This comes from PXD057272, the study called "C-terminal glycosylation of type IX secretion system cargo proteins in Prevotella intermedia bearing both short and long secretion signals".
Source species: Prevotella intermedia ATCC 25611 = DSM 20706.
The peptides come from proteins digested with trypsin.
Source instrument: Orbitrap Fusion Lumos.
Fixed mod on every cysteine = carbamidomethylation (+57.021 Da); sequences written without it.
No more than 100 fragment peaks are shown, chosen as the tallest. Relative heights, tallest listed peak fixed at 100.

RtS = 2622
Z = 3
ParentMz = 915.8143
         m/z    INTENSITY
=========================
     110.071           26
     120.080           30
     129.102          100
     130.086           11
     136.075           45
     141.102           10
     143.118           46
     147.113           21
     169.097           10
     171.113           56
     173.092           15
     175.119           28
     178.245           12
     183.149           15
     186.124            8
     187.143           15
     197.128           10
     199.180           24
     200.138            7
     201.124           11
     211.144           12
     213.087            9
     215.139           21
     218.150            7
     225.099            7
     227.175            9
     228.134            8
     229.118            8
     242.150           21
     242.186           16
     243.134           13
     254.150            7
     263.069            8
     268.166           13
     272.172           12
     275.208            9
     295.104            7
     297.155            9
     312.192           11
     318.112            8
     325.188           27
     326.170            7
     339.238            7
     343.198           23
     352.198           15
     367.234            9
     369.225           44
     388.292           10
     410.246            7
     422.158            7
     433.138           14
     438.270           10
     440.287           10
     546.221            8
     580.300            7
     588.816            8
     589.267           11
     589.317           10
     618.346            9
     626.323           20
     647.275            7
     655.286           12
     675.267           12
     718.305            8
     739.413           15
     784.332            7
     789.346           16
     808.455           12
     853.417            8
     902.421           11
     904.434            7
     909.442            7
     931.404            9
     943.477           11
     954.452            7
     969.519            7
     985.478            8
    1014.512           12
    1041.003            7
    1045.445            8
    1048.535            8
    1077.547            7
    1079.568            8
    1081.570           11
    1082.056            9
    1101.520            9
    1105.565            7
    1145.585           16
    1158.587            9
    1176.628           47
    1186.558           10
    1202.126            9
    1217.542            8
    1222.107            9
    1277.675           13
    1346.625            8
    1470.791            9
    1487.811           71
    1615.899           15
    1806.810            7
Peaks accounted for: 129.102 y(1)-H2O, 130.086 y(1)-NH3, 136.075 imm. Y, 143.118 a(2), 147.113 y(1), 171.113 b(2), 242.150 b(3), 275.208 y(2), 297.155 int. PAQ, 312.192 int. PLT, 318.112 int. GME, 325.188 b(4)-H2O, 339.238 int. IKP, 343.198 b(4), 388.292 y(3), 422.158 int. YEE, 433.138 int. EDGM, 438.270 b(5)-H2O, 440.287 int. KPLT, 580.300 y(10)-NH3²⁺, 588.816 y(10)²⁺, 589.317 y(10)²⁺ M+1, 718.305 int. PAQYEE, 808.455 y(14)²⁺, 1079.568 y(9), 1145.585 y(20)²⁺, 1176.628 y(10), 1202.126 y(21)²⁺, 1277.675 y(11), 1470.791 y(13)-NH3, 1487.811 y(13), 1615.899 y(14)
Peptide candidates:
1. GLATLEDGMEIKPLTPAQYEEALKK: 99%
Modifications: none; Chemical formula: C122H201N29O40S; Precursor mass error: -3.5 ppm; Intensity explained: 47%; Order not shown by the fragments: G1-L2, E6-I11, P13-L14, A17-A22